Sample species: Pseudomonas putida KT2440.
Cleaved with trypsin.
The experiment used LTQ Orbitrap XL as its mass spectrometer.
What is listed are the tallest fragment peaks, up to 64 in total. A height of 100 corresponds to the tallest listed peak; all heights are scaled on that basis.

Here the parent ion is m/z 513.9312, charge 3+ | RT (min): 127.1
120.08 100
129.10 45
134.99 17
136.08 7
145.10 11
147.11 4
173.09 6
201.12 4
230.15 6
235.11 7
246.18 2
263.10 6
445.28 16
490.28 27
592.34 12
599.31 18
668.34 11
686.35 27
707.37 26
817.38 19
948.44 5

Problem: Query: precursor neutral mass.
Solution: In daltons, 1538.772, from (m/z − 1.00728) × 3.

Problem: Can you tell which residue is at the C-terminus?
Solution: Residue: lysine (K).

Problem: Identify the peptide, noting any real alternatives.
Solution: VREVDSFDFAQVK 99%

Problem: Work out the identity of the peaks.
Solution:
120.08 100 b2-17^2+
129.10 45 y1-18
134.99 17 ?
136.08 7 ?
145.10 11 ?
147.11 4 y1
173.09 6 ?
201.12 4 ?
230.15 6 ?
235.11 7 internal SF
246.18 2 y2
263.10 6 internal FD
445.28 16 y4
490.28 27 ?
592.34 12 y5
599.31 18 b5
668.34 11 b6-18
686.35 27 b6
707.37 26 y6
817.38 19 ?
948.44 5 b8

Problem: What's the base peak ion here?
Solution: What appears at m/z 120.08 is b2-17^2+, namely the first 2 residues (VR), charge 2+ after loss of ammonia.

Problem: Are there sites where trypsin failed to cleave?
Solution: 1, on the C-terminal side of R2.

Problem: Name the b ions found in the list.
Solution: b5, b6 and b8.